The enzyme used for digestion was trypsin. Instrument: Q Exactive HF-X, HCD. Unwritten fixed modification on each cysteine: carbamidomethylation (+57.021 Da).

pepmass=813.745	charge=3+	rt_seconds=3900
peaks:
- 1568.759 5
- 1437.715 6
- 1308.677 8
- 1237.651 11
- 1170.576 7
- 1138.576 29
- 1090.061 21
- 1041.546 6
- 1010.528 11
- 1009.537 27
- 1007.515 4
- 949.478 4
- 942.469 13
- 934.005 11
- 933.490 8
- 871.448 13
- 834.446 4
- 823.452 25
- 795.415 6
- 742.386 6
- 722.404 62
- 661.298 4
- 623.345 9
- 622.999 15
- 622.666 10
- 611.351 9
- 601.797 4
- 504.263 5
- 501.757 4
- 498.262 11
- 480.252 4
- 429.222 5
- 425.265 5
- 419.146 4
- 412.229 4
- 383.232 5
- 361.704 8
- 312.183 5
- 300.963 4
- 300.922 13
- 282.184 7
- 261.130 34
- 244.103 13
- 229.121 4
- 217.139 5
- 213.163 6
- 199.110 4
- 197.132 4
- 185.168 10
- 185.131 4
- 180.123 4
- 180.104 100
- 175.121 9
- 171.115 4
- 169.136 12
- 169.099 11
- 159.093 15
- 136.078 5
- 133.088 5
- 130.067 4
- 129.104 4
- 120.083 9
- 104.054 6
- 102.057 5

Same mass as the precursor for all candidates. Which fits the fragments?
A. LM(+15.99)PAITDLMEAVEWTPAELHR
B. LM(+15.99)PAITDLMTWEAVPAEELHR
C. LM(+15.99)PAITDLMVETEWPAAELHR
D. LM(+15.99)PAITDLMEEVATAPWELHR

A, sequence LM(+15.99)PAITDLMEAVEWTPAELHR.

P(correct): 90%
Ions assigned: 102.057 = immonium E; 104.054 = immonium M; 159.093 = immonium W; 169.099 = int. PA; 171.115 = int. AV; 175.121 = y1; 185.131 = int. AI; 197.132 = b2-CH4SO; 199.110 = int. TP; 229.121 = int. DL; 261.130 = b2; 282.184 = int. PAI; 312.183 = y2; 361.704 = y6^2; 383.232 = int. PAIT; 412.229 = y7^2; 425.265 = y3; 429.222 = b4; 498.262 = int. PAITD; 611.351 = int. PAITDL; 722.404 = y6; 823.452 = y7; 949.478 = y16^2; 1009.537 = y8; 1041.546 = y18^2; 1090.061 = y19^2; 1138.576 = y9; 1237.651 = y10; 1308.677 = y11; 1437.715 = y12; 1568.759 = y13